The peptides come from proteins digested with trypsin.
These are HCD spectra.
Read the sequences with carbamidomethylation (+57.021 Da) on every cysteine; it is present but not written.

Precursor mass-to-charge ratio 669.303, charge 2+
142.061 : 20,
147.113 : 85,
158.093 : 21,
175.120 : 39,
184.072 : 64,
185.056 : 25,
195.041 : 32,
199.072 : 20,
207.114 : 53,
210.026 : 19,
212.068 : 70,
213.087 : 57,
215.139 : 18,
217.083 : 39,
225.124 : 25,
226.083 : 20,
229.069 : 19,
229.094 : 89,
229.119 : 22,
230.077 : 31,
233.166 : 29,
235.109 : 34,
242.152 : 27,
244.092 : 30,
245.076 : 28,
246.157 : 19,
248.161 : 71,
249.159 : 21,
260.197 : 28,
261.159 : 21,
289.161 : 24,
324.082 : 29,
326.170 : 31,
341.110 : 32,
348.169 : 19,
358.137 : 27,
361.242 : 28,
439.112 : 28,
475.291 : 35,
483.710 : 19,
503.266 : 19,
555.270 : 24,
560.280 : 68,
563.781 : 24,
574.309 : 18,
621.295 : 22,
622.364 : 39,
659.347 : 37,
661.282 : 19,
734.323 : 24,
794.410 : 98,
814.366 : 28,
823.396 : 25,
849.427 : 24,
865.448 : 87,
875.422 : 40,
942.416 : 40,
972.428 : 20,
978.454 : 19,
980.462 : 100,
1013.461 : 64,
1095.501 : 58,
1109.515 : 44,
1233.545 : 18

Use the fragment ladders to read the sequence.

Charge 2+ and m/z 669.303 put the neutral mass of the precursor at 1336.591 Da.

Reading the y ions from the C-terminus, with water plus a proton (19.018) as the start:
y1 147.113: +128.095 = K
y2 248.161: +101.048 = T
y3 361.242: +113.081 = L/I
y4 475.291: +114.049 = N
y5 622.364: +147.073 = F
y7 794.410: +172.046 = maybe D + G; order not shown
y8 865.448: +71.038 = A
y9 980.462: +115.014 = D
y10 1109.515: +129.053 = E
Delta (MH+ - last y): 228.08 = maybe M + P, or N + N; order not shown

From the N-terminus, the b series, with one proton (1.007) as its origin:
b2 229.094: +228.087 = maybe M + P, or N + N; order not shown
b3 358.137: +129.043 = E

Combined: (228.087 Da)EDA(172.046 Da)FNLTK. These steps give only the mass of each gap. Each L may be isoleucine.

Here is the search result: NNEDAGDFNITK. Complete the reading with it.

228.087 Da is NN, whose residues add up to 228.086.
172.046 Da is GD, whose residues add up to 172.048.
Peptide mass: 1336.590 Da (calculated).

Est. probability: 99%
Peaks accounted for:
147.113 → y1
212.068 → b2-NH3
229.094 → b2
244.092 → internal DAG
248.161 → y2
341.110 → b3-NH3
358.137 → b3
361.242 → y3
475.291 → y4
555.270 → y10++
622.364 → y5
794.410 → y7
865.448 → y8
980.462 → y9
1109.515 → y10